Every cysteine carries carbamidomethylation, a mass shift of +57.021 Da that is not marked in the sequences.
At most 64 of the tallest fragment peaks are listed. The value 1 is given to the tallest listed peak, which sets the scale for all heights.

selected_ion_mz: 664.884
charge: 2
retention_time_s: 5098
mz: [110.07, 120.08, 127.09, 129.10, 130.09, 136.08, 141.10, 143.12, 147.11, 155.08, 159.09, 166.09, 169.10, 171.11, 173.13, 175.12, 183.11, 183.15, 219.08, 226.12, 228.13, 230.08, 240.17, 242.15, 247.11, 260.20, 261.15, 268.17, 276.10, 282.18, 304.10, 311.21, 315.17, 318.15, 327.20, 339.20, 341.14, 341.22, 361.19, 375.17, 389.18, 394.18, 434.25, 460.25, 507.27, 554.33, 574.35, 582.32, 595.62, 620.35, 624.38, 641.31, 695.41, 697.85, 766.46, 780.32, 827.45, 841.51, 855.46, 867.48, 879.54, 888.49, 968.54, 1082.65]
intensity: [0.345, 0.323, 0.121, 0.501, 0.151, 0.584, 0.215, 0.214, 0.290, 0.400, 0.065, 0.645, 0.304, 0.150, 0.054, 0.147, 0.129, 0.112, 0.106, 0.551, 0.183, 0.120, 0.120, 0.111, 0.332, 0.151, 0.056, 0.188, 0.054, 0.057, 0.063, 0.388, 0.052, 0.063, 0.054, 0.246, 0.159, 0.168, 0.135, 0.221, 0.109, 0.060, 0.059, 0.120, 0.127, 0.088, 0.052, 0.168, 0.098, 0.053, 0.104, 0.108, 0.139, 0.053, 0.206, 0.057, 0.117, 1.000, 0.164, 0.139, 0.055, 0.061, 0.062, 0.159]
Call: VM(+15.99)AGIPGIASGVIK
How sure: firm
Modified residues: oxidation on M2
Elemental formula: C59H105N15O17S
Explained intensity: 33%
Bonds covered: 7 of 13
Neutral mass: 1327.753 Da
Order taken from the database: V1-M2, P6-I8, A9-V12
Matched peaks: y1-18 (129.10), y1-17 (130.09), y1 (147.11), b2-64 (183.11), AGI internal (242.15), b2 (247.11), y2 (260.20), GIP internal (268.17), M(+15.99)AG internal (276.10), ASGV internal (315.17), b3 (318.15), AGIP internal (339.20), b4 (375.17), M(+15.99)AGI internal (389.18), y6 (574.35), y9 (841.51), y12 (1082.65)

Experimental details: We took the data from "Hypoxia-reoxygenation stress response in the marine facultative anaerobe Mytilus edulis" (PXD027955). Sample organism: Mytilus edulis. Sample conditions: material: digestive gland mitochondria; extract: phosphoprotein enrichment; treatment: hypoxia-reoxygenation (10 min anoxia, 15 min reoxygenation). Digest: trypsin. Which instrument? Q Exactive.